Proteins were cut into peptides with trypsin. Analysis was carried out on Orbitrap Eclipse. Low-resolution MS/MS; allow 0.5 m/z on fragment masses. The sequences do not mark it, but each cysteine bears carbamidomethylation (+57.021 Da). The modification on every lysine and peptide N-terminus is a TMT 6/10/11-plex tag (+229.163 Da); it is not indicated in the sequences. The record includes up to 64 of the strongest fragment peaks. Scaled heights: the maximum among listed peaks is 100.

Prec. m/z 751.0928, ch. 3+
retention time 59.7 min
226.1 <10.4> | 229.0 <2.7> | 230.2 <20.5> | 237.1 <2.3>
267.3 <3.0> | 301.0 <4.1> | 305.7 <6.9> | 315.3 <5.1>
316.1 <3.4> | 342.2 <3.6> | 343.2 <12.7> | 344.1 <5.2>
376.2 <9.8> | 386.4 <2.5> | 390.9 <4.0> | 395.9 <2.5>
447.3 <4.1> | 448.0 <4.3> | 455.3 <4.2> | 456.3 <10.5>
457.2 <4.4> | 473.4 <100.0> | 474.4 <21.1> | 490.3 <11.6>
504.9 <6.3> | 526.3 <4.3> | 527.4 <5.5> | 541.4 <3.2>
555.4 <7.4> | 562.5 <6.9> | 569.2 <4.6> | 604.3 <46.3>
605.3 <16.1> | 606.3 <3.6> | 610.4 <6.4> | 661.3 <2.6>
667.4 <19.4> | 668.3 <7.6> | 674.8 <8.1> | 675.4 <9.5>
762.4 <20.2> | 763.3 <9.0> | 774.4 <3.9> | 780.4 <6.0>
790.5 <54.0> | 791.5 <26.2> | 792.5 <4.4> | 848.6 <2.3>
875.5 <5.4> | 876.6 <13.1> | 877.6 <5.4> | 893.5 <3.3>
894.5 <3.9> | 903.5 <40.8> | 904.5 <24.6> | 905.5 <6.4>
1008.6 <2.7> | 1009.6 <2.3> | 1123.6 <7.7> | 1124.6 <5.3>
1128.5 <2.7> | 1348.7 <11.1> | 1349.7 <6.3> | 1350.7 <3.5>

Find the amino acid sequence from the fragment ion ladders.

For precursor m/z 751.0928 and charge 3+: neutral mass 2250.257 Da.

Reading from the C-terminal end, the y series starts at water plus a proton (19.018):
y1 376.2: +357.2 = K(+229.16)
y2 473.4: +97.2 = P
y3 610.4: +137.0 = H
y4 667.4: +57.0 = G
y5 780.4: +113.0 = L/I
y6 893.5: +113.1 = L/I
y7 1008.6: +115.1 = D
How far from the last y ion to MH+? 1242.7 = a stretch of undetermined residues

b ladder (N-terminus first), start = proton (1.007):
b1 343.2: +342.2 = L/I with the terminal +229.16
b2 490.3: +147.1 = F

From b 490.3, y 1008.6 and the neutral mass: 753.4 = a stretch of undetermined residues

These singly charged ions give only part of the sequence: LF{753.4}DLLGHPK. Leu and Ile weigh the same, so both are written L.

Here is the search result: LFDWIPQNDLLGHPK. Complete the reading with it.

- DWIPQN: calculated 753.345, observed 753.4
The whole peptide comes to 2250.257 Da, against 2250.257 measured.

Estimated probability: 99%
Fragment matches: {"y2": 473.4, "y2+i": 474.4, "y5-H2O": 762.4, "y4": 667.4, "y6-NH3": 876.6, "b1": 343.2, "b2": 490.3, "y2-NH3": 456.3, "y1": 376.2, "y5-H2O+i": 763.3, "y10²⁺": 674.8, "y4+i": 668.3, "y3²⁺": 305.7, "y3": 610.4, "y7²⁺": 504.9, "y5": 780.4, "y6-NH3+i": 877.6, "y6-H2O": 875.5, "a1": 315.3, "y2-NH3+i": 457.2, "y2-H2O": 455.3, "y6²⁺": 447.3, "y6": 893.5, "y7": 1008.6, "y2²⁺": 237.1}